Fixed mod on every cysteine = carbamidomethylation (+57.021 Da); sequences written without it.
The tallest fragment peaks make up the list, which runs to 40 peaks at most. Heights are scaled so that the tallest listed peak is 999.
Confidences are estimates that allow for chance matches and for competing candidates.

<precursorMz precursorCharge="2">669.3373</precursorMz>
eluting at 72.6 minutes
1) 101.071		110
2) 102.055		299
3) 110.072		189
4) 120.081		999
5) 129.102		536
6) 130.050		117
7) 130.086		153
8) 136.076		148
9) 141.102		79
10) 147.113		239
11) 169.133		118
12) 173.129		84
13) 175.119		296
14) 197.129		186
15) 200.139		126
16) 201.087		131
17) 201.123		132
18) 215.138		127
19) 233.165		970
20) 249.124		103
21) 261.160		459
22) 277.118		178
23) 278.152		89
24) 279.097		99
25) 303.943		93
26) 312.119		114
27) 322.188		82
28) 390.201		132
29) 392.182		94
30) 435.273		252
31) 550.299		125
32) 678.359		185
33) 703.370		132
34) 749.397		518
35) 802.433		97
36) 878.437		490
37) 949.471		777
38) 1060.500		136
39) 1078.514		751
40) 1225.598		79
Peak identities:
101.071	immonium Q
102.055	a1
129.102	y1-H2O
130.086	y1-NH3
147.113	y1
261.160	y2
878.437	b7
949.471	b8
1060.500	b9-NH3
Plausible peptides:
1. EEKVELQAQNK with a sodium ion in place of a proton (+21.982 Da); the site is not settled (0.30)
2. anything else (0.70)
Measured neutral mass: 1336.660 Da

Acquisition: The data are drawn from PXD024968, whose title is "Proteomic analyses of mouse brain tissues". Species of origin: Mus musculus. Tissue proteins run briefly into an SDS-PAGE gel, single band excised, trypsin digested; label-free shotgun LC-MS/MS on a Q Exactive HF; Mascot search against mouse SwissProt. The peptides come from proteins digested with trypsin. Fragmentation: HCD; instrument: Q Exactive HF.